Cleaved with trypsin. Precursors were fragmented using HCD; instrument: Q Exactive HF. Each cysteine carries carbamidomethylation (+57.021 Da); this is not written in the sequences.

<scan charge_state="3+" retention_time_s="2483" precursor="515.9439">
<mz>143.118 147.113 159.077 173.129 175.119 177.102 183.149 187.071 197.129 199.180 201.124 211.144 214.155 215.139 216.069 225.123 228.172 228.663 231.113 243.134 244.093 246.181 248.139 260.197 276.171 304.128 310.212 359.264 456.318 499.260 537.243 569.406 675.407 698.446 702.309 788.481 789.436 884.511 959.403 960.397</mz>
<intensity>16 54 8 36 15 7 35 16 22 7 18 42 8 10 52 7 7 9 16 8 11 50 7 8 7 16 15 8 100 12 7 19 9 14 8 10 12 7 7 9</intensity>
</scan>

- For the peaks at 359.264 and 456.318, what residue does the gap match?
  Between the peaks lies a gap of 97.054, matching proline (P), for which the residue mass is 97.053.

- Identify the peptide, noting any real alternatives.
  QFKEEGEEIPIVK (prob. 99%)

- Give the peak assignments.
  147.113 = y1 | 159.077 = internal-EG-CO | 183.149 = internal-IP-CO | 187.071 = internal-EG | 211.144 = internal-IP | 215.139 = internal-EI-CO | 225.123 = internal-EI-H2O | 228.172 = y2-H2O | 228.663 = y4(2+) | 243.134 = internal-EI | 246.181 = y2 | 248.139 = a2 | 276.171 = internal-FK | 310.212 = internal-PIV | 359.264 = y3 | 456.318 = y4 | 537.243 = b9-NH3(2+) | 569.406 = y5 | 698.446 = y6 | 702.309 = b6-NH3 | 884.511 = y8 | 959.403 = b8-H2O | 960.397 = b8-NH3

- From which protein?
  Apoptotic chromatin condensation inducer 1 (ACIN1, A0ABI0NNR2), residues 303 to 315.

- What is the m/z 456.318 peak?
  The annotation at m/z 456.318 is y4, which stands for the last 4 residues (PIVK), charge 1+.

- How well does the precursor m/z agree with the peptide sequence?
  The expected m/z is 515.9435, making the error +0.8 ppm.